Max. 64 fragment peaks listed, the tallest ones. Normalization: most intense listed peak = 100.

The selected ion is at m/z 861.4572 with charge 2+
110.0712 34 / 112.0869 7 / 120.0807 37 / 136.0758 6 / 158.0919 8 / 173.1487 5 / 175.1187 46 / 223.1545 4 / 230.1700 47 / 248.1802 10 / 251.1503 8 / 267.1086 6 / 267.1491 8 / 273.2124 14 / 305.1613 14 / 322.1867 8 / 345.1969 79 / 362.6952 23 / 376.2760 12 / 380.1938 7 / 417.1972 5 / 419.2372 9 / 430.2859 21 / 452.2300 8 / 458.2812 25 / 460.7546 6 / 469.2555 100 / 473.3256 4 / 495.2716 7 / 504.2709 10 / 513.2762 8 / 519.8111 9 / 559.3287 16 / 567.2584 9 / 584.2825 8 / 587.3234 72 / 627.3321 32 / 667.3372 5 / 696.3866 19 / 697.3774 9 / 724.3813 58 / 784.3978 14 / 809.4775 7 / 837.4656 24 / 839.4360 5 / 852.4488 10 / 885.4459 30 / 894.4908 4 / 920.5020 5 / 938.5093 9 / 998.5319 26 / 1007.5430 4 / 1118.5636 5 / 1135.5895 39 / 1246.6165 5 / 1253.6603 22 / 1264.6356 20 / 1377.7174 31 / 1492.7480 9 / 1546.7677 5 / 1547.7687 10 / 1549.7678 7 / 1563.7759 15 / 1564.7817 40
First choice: [TMT6plex]-DIEHLTSLDFFR
Estimated confidence: 99%
Modified residues: a TMT 6/10/11-plex tag on the N-terminus; Molecular formula: C76[13C]4H121N18[15N]O23; Calculated monoisotopic mass: 1720.8987 Da; Intensity explained: 81%; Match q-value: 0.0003; From protein: Autotaxin (ENPP2, Q13822); Position in protein: 829-840; Organism: Homo sapiens; Neutral mass: 1720.900 Da; Order not shown by the fragments: none
Ion assignments: imm H at 110.0712 | imm R-NH3 at 112.0869 | imm F at 120.0807 | y1-NH3 at 158.0919 | y1 at 175.1187 | int HL-CO at 223.1545 | cleaved tag at 230.1700 | int HL at 251.1503 | int EH at 267.1086 | y2-NH3 at 305.1613 | y2 at 322.1867 | b1 at 345.1969 | int IEH at 380.1938 | int TSLD at 417.1972 | a2 at 430.2859 | y3-NH3 at 452.2300 | b2 at 458.2812 | b6-H2O 2+ at 460.7546 | y3 at 469.2555 | b7-H2O 2+ at 504.2709 | b7 2+ at 513.2762 | a3 at 559.3287 | y4-NH3 at 567.2584 | y4 at 584.2825 | b3 at 587.3234 | b9 2+ at 627.3321 | a4 at 696.3866 | b4 at 724.3813 | y6 at 784.3978 | b5 at 837.4656 | p-H2O 2+ at 852.4488 | y7 at 885.4459 | b6-H2O at 920.5020 | b6 at 938.5093 | y8 at 998.5319 | b7-H2O at 1007.5430 | y9-NH3 at 1118.5636 | y9 at 1135.5895 | y10-H2O at 1246.6165 | b9 at 1253.6603 | y10 at 1264.6356 | y11 at 1377.7174

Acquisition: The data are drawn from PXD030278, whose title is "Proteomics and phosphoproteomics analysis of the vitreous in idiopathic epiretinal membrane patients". Biological source: Homo sapiens. Vitreous lysed with protease and phosphatase inhibitors, acetone-precipitated, trypsin-digested, TMT-labelled, high-pH RP fractionated into 9 fractions, IMAC phosphopeptide enrichment; nanoLC-MS/MS on Orbitrap Exploris 480 with FAIMS, DDA HCD. Proteins were proteolysed with trypsin. Run on Orbitrap Exploris 480, fragmented with HCD.